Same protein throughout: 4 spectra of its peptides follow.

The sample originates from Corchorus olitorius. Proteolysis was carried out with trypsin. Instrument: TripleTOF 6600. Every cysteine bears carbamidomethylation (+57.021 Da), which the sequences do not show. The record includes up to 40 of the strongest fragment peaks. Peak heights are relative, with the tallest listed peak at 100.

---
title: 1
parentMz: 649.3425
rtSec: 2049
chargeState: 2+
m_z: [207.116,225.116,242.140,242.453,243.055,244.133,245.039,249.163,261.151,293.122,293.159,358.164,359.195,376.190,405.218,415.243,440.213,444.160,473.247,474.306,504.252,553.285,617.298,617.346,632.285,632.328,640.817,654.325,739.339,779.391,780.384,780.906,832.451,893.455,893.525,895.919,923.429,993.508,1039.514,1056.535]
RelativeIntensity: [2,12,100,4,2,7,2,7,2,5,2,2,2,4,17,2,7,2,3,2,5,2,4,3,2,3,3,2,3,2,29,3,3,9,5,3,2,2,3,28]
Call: LQYIYIENNK, 0.99
Ion assignments: 225.116 is b2-NH3, 244.133 is y2-NH3, 261.151 is y2, 358.164 is y3-NH3, 405.218 is b3, 440.213 is internal YIY, 504.252 is y4, 617.346 is y5, 640.817 is precursor-NH3^2, 780.384 is y6, 893.455 is y7, 1039.514 is y8-NH3, 1056.535 is y8

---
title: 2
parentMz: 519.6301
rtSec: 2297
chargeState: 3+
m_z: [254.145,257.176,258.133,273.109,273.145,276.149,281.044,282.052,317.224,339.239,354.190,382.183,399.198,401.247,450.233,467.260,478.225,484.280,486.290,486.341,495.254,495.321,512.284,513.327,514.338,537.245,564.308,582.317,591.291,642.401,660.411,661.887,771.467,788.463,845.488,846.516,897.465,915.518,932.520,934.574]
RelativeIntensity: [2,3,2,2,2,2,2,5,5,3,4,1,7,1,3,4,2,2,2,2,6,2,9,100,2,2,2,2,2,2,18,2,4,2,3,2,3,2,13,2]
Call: LGNNLLSGQFPVGIK, 0.99
Ion assignments: 254.145 is internal PVG, 257.176 is y5^2, 317.224 is y3, 382.183 is b4-NH3, 399.198 is b4, 495.254 is b5-NH3, 512.284 is b5, 513.327 is y5, 514.338 is y5 isotope, 660.411 is y6, 788.463 is y7, 845.488 is y8, 897.465 is b9, 915.518 is y9-NH3, 932.520 is y9

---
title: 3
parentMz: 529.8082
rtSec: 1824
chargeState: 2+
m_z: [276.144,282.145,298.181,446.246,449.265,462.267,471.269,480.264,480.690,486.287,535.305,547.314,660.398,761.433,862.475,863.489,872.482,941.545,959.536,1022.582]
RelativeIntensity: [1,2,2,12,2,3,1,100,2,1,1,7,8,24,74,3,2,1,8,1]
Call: VPTTITGLEK, 0.99
Ion assignments: 276.144 is y2, 298.181 is b3, 446.246 is y4, 471.269 is y9-H2O^2, 480.264 is y9^2, 547.314 is y5, 660.398 is y6, 761.433 is y7, 862.475 is y8, 863.489 is y8 isotope, 941.545 is y9-H2O, 959.536 is y9

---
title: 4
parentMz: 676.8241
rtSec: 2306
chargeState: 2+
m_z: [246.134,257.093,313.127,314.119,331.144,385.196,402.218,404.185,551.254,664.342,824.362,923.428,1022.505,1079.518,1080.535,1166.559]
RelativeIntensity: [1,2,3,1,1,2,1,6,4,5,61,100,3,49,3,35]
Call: WSGVVCLFNDR, 0.99
Ion assignments: 313.127 is b3-H2O, 331.144 is b3, 404.185 is y3, 551.254 is y4, 664.342 is y5, 824.362 is y6, 923.428 is y7, 1022.505 is y8, 1079.518 is y9, 1080.535 is y9 isotope, 1166.559 is y10

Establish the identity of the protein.
Leucine-rich repeat-containing N-terminal plant-type domain-containing protein (COLO4_30249, A0A1R3H9S0).

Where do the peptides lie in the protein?
WSGVVCLFNDR (66-76), LQYIYIENNK (132-141), LGNNLLSGQFPVGIK (185-199), VPTTITGLEK (434-443).

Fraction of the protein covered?
Residue count: 46 covered of 481 total (10%).